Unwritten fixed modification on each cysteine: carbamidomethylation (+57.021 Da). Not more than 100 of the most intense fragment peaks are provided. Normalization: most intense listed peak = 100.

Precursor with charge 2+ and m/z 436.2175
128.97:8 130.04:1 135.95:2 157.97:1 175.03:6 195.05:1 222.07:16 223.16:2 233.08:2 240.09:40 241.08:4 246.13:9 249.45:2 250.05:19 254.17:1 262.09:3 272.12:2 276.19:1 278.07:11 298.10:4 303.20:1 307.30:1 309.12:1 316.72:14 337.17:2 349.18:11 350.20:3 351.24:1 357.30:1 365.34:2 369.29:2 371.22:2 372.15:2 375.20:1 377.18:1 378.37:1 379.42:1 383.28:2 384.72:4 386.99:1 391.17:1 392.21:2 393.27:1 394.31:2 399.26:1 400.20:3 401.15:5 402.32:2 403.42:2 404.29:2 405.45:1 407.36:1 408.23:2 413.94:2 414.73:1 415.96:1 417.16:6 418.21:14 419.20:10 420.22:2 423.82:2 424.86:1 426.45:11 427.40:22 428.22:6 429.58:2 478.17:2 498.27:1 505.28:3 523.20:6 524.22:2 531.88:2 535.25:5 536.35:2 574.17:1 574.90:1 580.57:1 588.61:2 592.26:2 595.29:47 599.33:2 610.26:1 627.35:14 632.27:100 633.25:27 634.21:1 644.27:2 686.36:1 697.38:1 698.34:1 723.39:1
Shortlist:
* (pyro)-QKPGESSR - 0.99
Calculated mass: 870.4195 Da
Bond coverage: 6 of 7
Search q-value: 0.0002
Taxon: Rattus norvegicus
Precursor neutral mass: 870.420 Da
Order not shown by the fragments: Q1-K2
Peak annotations:
632.27	y6
240.09	b2
633.25	y6 13C
427.40	precursor-H2O 2+
222.07	b2-H2O
316.72	y6 2+
349.18	y3
175.03	y1
523.20	b5
535.25	y5
350.20	y3 13C
505.28	b5-H2O
262.09	y2
478.17	y4
337.17	b3
536.35	y5 13C
394.31	b4
524.22	b5 13C

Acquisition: The sample was sourced from Rattus norvegicus. Conditions of this sample: strain: Brown Norway; material: retina. The digest was prepared with trypsin. What were the spectra measured on? LTQ Orbitrap Velos. Fragments were measured at unit resolution, so match them within 0.5 m/z.